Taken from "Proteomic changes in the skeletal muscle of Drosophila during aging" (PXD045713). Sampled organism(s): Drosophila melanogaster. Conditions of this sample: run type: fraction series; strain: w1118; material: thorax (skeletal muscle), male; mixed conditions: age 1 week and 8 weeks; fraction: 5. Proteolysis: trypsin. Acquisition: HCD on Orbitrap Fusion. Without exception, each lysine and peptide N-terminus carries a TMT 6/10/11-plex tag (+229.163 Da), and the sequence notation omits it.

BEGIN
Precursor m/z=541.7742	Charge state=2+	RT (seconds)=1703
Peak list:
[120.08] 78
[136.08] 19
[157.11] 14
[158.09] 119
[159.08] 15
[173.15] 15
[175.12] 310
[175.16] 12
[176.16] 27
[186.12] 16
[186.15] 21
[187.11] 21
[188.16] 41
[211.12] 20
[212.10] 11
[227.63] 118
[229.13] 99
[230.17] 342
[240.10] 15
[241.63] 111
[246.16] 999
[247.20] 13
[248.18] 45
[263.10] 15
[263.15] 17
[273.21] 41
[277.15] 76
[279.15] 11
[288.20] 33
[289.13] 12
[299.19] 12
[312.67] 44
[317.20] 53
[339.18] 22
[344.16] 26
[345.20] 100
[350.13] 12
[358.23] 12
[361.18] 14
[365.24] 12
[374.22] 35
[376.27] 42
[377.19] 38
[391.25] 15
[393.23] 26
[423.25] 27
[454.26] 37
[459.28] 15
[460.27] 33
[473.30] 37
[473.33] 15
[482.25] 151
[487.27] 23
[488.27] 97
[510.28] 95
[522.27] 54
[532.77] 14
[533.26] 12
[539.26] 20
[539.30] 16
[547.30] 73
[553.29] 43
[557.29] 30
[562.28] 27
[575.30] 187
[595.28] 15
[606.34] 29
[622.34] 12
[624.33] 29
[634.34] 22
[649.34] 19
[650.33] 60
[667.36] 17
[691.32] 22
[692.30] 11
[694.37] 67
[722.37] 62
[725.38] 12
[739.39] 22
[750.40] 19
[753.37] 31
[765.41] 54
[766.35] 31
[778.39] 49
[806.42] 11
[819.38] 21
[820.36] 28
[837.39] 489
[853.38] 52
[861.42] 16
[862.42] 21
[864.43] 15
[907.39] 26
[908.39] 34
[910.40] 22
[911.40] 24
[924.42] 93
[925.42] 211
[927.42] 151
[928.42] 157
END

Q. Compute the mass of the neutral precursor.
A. It comes to 1081.534 Da, via (m/z − 1.00728) × 2.

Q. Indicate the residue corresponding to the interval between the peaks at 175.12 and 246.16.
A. Gap 71.04: alanine (A), residue mass 71.04.

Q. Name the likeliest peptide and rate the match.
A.
- SGNSFDAR (0.99)

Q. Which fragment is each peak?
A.
120.08: imm(F)
157.11: y1-H2O
158.09: y1-NH3
175.12: y1
229.13: y2-NH3
230.17: whole tag
246.16: y2
263.10: internal-FD
317.20: b1
344.16: y3-NH3
350.13: internal-SFD
361.18: y3
374.22: b2
460.27: a3
488.27: b3
532.77: prec-H2O²⁺
533.26: prec-NH3²⁺
547.30: a4
557.29: b4-H2O
575.30: b4
595.28: y5
691.32: y6-H2O
692.30: y6-NH3
694.37: a5
722.37: b5
766.35: y7
819.38: b6-H2O
820.36: b6-NH3
837.39: b6

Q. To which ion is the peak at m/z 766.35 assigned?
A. The ion y7 accounts for m/z 766.35: the last 7 residues (GNSFDAR), charge 1+.